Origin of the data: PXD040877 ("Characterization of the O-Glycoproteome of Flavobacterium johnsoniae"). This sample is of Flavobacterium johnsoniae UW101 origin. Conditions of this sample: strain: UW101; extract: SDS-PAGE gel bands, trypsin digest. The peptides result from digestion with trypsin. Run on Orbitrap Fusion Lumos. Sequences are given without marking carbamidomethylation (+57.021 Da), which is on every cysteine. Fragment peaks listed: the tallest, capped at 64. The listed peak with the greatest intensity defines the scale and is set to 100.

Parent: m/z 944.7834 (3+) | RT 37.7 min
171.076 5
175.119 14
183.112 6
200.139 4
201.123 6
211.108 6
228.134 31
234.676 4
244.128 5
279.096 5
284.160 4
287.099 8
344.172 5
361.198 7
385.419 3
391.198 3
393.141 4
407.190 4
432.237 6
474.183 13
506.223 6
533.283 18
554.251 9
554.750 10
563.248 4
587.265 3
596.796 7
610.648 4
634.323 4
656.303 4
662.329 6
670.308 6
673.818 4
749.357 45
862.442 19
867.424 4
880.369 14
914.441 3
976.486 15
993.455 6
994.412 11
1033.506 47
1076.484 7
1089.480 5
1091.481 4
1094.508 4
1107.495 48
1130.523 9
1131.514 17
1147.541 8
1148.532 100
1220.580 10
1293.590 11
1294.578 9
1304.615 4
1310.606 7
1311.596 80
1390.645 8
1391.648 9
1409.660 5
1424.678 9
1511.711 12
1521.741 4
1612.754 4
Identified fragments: 175.12 -> y_1, 361.20 -> y_2, 432.24 -> y_3, 533.28 -> y_4, 662.33 -> y_5, 749.36 -> y_6, 862.44 -> y_7, 976.49 -> y_8, 1033.51 -> y_9, 1148.53 -> y_10, 1311.60 -> y_11, 656.30 -> y_11^2+, 1424.68 -> y_12, 1511.71 -> y_13, 1612.75 -> y_14, 228.13 -> b_2, 391.20 -> b_3, 506.22 -> b_4, 634.32 -> b_5, 1107.50 -> b_10, 554.25 -> b_10^2+, 1220.58 -> b_11, 1521.74 -> b_14, 344.17 -> y_2-NH3, 1130.52 -> y_10-H2O, 1131.51 -> y_10-NH3, 1293.59 -> y_11-H2O, 1294.58 -> y_11-NH3, 211.11 -> b_2-NH3, 1089.48 -> b_10-H2O, 1390.65 -> b_13-H2O, 200.14 -> a_2, 183.11 -> internal SL-H2O, 201.12 -> internal SL, 244.13 -> internal DK, 279.10 -> internal YD, 287.10 -> internal N(deam)GN, 393.14 -> internal NYD, 407.19 -> internal YDK, 474.18 -> internal PSSSD, 587.27 -> internal PSSSDI, 554.75 -> b_10^2+ isotope, 1391.65 -> b_13-H2O isotope
Ranking: {"INYDKPSSSDITSLYN(deam)GNISETAWR": "confident"}
Chemical formula: C123H186N32O45
Calculated monoisotopic mass: 2831.3250 Da
Error: +1.2 ppm
Intensity explained: 85%
Bonds covered: 19 of 24
Precursor neutral mass: 2831.328 Da
Residues whose order the peaks leave open: I1-N2, P6-D10